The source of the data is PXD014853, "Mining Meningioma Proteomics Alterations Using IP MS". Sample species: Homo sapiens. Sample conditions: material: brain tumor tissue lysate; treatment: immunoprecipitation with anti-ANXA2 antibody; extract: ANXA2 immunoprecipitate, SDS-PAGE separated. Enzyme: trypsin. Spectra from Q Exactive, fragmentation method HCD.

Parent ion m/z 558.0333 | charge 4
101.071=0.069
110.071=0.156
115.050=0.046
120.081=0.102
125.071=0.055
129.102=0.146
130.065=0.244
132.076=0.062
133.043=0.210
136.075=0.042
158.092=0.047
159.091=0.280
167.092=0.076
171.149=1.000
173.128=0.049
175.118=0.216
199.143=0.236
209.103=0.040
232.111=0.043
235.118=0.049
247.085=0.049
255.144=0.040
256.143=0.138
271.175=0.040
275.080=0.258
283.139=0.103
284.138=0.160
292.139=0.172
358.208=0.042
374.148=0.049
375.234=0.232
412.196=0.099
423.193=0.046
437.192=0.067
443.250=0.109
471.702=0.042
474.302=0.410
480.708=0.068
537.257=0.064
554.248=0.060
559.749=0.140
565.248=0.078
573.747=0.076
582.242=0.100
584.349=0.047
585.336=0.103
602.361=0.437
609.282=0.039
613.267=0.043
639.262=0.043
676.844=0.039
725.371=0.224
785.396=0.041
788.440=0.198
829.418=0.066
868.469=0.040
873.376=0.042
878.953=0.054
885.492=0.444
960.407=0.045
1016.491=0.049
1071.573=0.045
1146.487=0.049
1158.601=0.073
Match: VVGGC[Carbamidomethyl]VAHPH[Carbamidomethyl]SWPWQVSLR
Reliability: 0.85
Mods: carbamidomethylation on C5 and carbamidomethylation on H10 | Molecular formula: C101H149N31O25S | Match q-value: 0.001 | Organism: Homo sapiens | Measured neutral mass: 2228.104 Da
Annotated peaks:
m/z 171.149: a2
m/z 885.492: y7
m/z 602.361: y5
m/z 474.302: y4
m/z 159.091: Imm-W
m/z 275.080: int(GGC[Carbamidomethyl])
m/z 199.143: b2
m/z 375.234: y3
m/z 725.371: y11++
m/z 175.118: y1
m/z 133.043: Imm-C(cam)
m/z 788.440: y6
m/z 292.139: int(PH[Carbamidomethyl])
m/z 284.138: int(WP)
m/z 110.071: Imm-H
m/z 256.143: int(WP-CO)
m/z 443.250: y7++
m/z 585.336: y5-NH3
m/z 412.196: int(PWQ)
m/z 565.248: int(PH[Carbamidomethyl]SW)
m/z 1158.601: y9
m/z 101.071: Imm-Q
m/z 829.418: y13++
m/z 878.953: y14++
m/z 235.118: int(HP)
m/z 374.148: int(VGGC[Carbamidomethyl])
m/z 584.349: y5-H2O
m/z 158.092: y1-NH3
m/z 115.050: int(GG)
m/z 1071.573: y8
m/z 358.208: y3-NH3
m/z 271.175: y2-NH3
m/z 209.103: int(AH)
m/z 868.469: y7-NH3
m/z 676.844: y10++